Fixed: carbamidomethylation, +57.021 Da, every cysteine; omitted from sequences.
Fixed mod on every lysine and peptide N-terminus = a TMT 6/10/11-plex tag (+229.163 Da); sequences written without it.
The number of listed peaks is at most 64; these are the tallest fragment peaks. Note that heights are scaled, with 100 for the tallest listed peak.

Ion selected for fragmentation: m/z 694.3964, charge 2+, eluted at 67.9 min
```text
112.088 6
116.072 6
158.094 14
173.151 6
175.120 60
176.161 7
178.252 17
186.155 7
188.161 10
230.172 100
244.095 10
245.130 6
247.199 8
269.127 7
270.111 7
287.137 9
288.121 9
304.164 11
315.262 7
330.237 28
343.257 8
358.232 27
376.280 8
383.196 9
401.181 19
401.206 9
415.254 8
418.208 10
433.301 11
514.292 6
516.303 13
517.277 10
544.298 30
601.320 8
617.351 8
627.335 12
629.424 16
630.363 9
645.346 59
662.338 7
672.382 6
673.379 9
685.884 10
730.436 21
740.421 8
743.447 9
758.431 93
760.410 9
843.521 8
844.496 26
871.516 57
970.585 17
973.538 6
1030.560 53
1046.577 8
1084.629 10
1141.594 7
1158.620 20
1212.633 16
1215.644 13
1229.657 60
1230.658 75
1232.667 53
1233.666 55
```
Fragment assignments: 112.088 is Imm-R-NH3, 158.094 is y1-NH3, 175.120 is y1, 230.172 is whole tag, 244.095 is internal NE, 270.111 is internal GET-H2O, 287.137 is y2-NH3, 288.121 is internal GET, 304.164 is y2, 330.237 is a1, 358.232 is b1, 401.181 is y3-NH3, 401.206 is internal GETL, 415.254 is b2, 418.208 is y3, 516.303 is a3, 517.277 is y4, 544.298 is b3, 617.351 is a4, 627.335 is b4-H2O, 630.363 is y5, 645.346 is b4, 685.884 is parent-NH3++, 730.436 is a5, 740.421 is b5-H2O, 743.447 is y6, 758.431 is b5, 843.521 is a6, 844.496 is y7, 871.516 is b6, 970.585 is b7, 973.538 is y8, 1030.560 is y9, 1084.629 is b8
Best hit: QGETLIVNER, probability 0.99
Modified residues: only the fixed ones
Precursor mass error: +8.1 ppm
Explained intensity: 62%
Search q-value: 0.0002
Protein: DNA mismatch repair protein MutL (mutL, B8FWE6)
Organism: Desulfitobacterium hafniense
Order not fixed by the main ion series: none

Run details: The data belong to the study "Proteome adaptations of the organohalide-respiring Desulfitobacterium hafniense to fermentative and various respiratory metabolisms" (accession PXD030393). Derived from Desulfitobacterium hafniense DCB-2. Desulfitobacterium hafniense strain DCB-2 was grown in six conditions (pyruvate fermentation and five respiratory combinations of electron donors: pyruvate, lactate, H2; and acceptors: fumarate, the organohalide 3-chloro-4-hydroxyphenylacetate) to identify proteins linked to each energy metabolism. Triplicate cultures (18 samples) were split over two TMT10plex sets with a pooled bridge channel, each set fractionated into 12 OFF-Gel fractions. Experimental condition: strain: DCB-2; material: cells; extract: OFF-Gel peptide fraction; fraction: 02. The digesting enzyme was trypsin. Instrument used: Orbitrap Fusion Lumos. Fragmentation used: HCD.